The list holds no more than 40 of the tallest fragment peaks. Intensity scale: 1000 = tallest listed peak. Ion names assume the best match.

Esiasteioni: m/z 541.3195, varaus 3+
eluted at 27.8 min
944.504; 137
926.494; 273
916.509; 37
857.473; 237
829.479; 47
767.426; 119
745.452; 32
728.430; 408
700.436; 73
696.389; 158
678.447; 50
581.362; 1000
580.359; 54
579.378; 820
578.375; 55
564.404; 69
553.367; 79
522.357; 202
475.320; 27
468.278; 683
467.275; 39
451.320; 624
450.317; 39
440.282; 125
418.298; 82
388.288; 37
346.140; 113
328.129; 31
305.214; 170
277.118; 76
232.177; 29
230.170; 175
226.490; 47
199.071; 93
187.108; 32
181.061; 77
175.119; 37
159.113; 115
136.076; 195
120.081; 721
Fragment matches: 451.320 (y1 +K(+304.21)); 522.357 (y2 +A); 579.378 (y3 +G); 678.447 (y4 +V); 468.278 (b1 +(+304.21)-Y); 581.362 (b2 +I); 728.430 (b3 +F); 857.473 (b4 +E); 944.504 (b5 +S); 926.494 (b5-H2O); 440.282 (a1); 553.367 (a2); 700.436 (a3); 829.479 (a4); 916.509 (a5); 159.113 (internal SV-CO); 187.108 (internal SV); 277.118 (internal FE); 120.081 (Imm-F); 136.076 (Imm-Y); 305.214 (whole tag)
Putative peptide: (+304.21)-YIFESVGAK(+304.21) (prob. 99%)
Molecular formula: C64[13C]14H122N12[15N]4O20; Precursor error: -0.4 ppm; Bonds covered: 8 of 8; Protein: Myosin-binding protein C, cardiac-type (Mybpc3, O70468); Residues: 406-414; Taxon: Mus musculus; Measured neutral mass: 1620.937 Da; Residues whose order the peaks leave open: none

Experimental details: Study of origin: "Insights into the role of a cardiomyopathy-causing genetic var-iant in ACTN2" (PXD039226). Sample: Mus musculus. Recorded for this sample: strain: C57BL/6J; material: embryonic heart ventricle; time: embryonic day 15.5; multiplexed genotypes: wild type and homozygous Actn2 p.Met228Thr (6 each). Digestion enzyme: trypsin. Recorded on Q Exactive HF.